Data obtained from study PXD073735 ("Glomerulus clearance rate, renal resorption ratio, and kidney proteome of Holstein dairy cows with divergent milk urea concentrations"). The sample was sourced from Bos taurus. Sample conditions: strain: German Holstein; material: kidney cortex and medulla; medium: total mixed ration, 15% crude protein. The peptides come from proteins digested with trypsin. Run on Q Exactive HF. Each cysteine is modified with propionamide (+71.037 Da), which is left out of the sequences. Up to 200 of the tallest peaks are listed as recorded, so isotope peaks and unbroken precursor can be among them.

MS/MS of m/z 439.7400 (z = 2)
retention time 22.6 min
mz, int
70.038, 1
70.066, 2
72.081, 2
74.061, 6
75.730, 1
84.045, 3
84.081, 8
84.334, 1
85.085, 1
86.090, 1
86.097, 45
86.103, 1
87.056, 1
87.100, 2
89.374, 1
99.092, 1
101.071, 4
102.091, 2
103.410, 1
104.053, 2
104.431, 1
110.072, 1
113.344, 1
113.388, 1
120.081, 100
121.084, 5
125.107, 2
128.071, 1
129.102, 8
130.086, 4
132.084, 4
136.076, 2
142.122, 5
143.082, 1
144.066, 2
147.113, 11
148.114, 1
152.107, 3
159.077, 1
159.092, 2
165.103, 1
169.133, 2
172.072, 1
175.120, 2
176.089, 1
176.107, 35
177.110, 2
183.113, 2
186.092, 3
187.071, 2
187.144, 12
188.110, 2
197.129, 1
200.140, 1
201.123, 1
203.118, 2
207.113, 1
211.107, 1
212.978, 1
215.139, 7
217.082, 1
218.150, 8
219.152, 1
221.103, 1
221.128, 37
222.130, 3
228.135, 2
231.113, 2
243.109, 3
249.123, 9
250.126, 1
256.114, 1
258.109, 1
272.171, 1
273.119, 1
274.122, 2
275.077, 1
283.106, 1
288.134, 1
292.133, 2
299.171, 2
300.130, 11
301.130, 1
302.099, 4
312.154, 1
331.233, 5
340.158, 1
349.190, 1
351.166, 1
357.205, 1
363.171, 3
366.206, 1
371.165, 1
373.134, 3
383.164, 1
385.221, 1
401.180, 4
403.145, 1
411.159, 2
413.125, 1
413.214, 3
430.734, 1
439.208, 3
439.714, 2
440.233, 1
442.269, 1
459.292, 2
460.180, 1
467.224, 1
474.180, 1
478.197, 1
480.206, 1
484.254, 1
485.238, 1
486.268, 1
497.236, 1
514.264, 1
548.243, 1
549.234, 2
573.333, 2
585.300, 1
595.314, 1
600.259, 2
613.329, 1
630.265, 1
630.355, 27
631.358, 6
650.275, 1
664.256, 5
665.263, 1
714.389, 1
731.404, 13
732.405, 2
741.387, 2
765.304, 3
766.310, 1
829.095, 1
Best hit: FTGNQIAK
Match confidence: 99%
Modifications: none
Calculated monoisotopic mass: 877.4658 Da
Matched intensity: 65%
Annotated peaks: 147.113 (y1 +K) | 218.150 (y2 +A) | 331.233 (y3 +I) | 459.292 (y4 +Q) | 573.333 (y5 +N) | 630.355 (y6 +G) | 731.404 (y7 +T) | 366.206 (y7++) | 249.123 (b2 +FT) | 548.243 (b5 +GNQ) | 129.102 (y1-H2O) | 130.086 (y1-NH3) | 200.140 (y2-H2O) | 201.123 (y2-NH3) | 442.269 (y4-NH3) | 613.329 (y6-NH3) | 231.113 (b2-H2O) | 288.134 (b3-H2O) | 221.128 (a2) | 430.734 (parent-H2O++) | 159.077 (int TG) | 172.072 (int GN) | 243.109 (int NQ) | 273.119 (int TGN) | 300.130 (int GNQ) | 401.180 (int TGNQ) | 413.214 (int GNQI) | 74.061 (immonium T) | 84.045 (immonium Q-NH3) | 84.081 (immonium K-NH3) | 86.097 (immonium L/I) | 87.056 (immonium N) | 101.071 (immonium Q) | 120.081 (immonium F) | 85.085 (immonium K-NH3 isotope) | 87.100 (immonium L/I isotope) | 121.084 (immonium F isotope) | 219.152 (y2 isotope) | 222.130 (a2 isotope) | 250.126 (b2 isotope) | 301.130 (int GNQ isotope) | 631.358 (y6 isotope) | 732.405 (y7 isotope)